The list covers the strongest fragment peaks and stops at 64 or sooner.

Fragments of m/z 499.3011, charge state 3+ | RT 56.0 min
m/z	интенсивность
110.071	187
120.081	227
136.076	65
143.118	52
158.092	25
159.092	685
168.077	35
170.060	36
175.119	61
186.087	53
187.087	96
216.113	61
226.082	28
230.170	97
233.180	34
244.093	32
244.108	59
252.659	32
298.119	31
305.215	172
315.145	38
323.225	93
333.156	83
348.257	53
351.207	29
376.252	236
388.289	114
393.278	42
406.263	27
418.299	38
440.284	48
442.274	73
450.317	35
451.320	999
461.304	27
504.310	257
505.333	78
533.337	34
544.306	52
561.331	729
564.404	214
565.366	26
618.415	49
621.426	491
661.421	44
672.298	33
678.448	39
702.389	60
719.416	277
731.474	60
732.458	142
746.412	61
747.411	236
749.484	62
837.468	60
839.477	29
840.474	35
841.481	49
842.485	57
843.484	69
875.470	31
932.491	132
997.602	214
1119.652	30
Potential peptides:
1) (tmtpro)-AQGWQGLK(tmtpro), probability 0.99
Precursor error: +0.7 ppm | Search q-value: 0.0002 | Precursor neutral mass: 1494.881 Da
Annotation:
ion	m/z
int(QG-28)	158.092
imm. W	159.092
int(QG)	186.087
int(GW-28)	216.113
int(GW)	244.108
cleaved tag	305.215
int(WQ)	315.145
a1	348.257
b1	376.252
y1	451.320
b2	504.310
a3	533.337
b3-17	544.306
b3	561.331
y2	564.404
y3	621.426
a4	719.416
y4-18	731.474
y4-17	732.458
b4	747.411
y4	749.484
b5	875.470
b6	932.491

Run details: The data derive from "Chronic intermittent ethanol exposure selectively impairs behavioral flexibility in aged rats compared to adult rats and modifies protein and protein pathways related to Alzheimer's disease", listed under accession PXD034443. Biological source: Rattus norvegicus. Sample conditions: material: hippocampus; time: young adult (8 weeks old at start); tmt mix: ethanol gavage and water gavage rats; fraction: 14. The digestion used trypsin. Source instrument: Q Exactive HF.